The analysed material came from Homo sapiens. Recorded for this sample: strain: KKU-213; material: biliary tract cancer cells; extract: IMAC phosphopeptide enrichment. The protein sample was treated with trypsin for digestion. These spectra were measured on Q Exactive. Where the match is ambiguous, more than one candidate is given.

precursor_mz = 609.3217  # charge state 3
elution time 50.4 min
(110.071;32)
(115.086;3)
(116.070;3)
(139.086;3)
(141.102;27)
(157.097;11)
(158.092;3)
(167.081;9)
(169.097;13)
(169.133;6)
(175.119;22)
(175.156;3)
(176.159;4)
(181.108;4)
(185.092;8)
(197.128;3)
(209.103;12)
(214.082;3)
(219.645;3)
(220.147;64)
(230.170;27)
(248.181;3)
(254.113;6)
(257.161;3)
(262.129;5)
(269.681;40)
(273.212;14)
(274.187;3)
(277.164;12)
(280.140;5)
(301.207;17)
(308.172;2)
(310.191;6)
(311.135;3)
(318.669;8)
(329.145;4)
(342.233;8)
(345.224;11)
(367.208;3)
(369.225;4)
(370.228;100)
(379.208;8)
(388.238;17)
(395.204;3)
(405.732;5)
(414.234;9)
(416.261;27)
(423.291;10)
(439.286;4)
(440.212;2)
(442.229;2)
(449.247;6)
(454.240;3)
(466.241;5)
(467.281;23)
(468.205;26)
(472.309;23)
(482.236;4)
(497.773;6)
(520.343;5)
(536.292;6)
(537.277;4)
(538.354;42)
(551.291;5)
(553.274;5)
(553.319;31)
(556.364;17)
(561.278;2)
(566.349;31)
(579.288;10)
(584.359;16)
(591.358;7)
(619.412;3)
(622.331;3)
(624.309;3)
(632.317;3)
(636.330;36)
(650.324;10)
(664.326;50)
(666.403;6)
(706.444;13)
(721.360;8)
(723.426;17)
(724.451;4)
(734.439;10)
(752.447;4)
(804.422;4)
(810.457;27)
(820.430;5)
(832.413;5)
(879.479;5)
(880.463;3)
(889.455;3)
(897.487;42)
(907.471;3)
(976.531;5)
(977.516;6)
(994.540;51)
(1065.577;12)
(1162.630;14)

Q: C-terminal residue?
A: Arginine, symbol R.

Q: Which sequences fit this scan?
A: {"[TMT6plex]-AS[Phospho]PVPAPSSGLHAAVR": "near certain"}

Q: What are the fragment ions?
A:
175.12,y1
274.19,y2
345.22,y3
416.26,y4
553.32,y5
277.16,y5++
666.40,y6
723.43,y7
810.46,y8
405.73,y8++
897.49,y9
449.25,y9++
994.54,y10
497.77,y10++
1065.58,y11
1162.63,y12
301.21,b1
468.21,b2
664.33,b4
832.41,b6
158.09,y1-NH3
257.16,y2-NH3
536.29,y5-NH3
879.48,y9-H2O
880.46,y9-NH3
976.53,y10-H2O
977.52,y10-NH3
370.23,b2-H3PO4
467.28,b3-H3PO4
566.35,b4-H3PO4
734.44,b6-H3PO4
273.21,a1
440.21,a2
636.33,a4
804.42,a6
141.10,internal PA-CO
157.10,internal PS-CO
167.08,internal PS-H2O
169.10,internal PA
169.13,internal PV-CO
181.11,internal HA-CO
185.09,internal PS
197.13,internal PV
209.10,internal HA
280.14,internal HAA
308.17,internal GLH
329.15,internal PSSG
379.21,internal GLHA
395.20,internal SGLH
442.23,internal PSSGL
579.29,internal PSSGLH
110.07,H immonium
230.17,whole tag

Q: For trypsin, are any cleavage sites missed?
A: Zero.

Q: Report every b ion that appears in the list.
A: b1, b2, b4 and b6.

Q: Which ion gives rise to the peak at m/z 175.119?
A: The ion y1 gives the peak at m/z 175.119; it corresponds to the last residue (R), charge 1+.